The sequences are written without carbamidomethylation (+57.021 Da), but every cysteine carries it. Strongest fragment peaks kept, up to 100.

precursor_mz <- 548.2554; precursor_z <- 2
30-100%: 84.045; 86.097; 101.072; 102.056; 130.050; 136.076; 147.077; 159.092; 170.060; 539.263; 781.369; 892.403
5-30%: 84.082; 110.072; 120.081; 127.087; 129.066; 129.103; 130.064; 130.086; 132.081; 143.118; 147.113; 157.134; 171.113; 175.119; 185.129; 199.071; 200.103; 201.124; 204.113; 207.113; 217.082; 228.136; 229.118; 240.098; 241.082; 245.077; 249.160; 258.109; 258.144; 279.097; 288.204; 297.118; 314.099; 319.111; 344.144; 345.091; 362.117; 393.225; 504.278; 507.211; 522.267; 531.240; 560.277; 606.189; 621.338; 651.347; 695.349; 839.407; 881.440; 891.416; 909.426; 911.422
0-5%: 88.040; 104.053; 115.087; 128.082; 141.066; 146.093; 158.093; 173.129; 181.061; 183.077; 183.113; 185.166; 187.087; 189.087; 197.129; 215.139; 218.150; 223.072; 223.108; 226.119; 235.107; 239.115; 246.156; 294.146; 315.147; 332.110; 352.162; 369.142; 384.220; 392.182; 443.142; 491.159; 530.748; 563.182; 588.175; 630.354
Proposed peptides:
  WQCVEFAR, 0.99
Calculated mass: 1094.4967 Da | Explained intensity: 25% | Measured neutral mass: 1094.496 Da | Order not fixed by the main ion series: none
Explained peaks: [(84.045, "imm. E-H2O"), (101.072, "imm. Q"), (102.056, "imm. E"), (120.081, "imm. F"), (158.093, "y1-NH3+"), (159.092, "imm. W"), (175.119, "y1+"), (246.156, "y2+"), (315.147, "b2+"), (393.225, "y3+"), (522.267, "y4+"), (621.338, "y5+"), (781.369, "y6+"), (891.416, "y7-H2O+"), (892.403, "y7-NH3+"), (909.426, "y7+")]

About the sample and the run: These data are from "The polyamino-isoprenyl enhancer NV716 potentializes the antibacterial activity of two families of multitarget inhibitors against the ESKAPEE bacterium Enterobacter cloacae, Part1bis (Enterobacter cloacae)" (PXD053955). Species sampled: Enterobacter cloacae. Sample details: strain: ATCC 23355; material: cell lysate; extract: streptavidin enrichment of click-labelled proteins. Enzyme used for proteolysis: trypsin. The instrument in this experiment was Q Exactive Plus. The software merged each recognised isotope cluster into one peak at charge 1.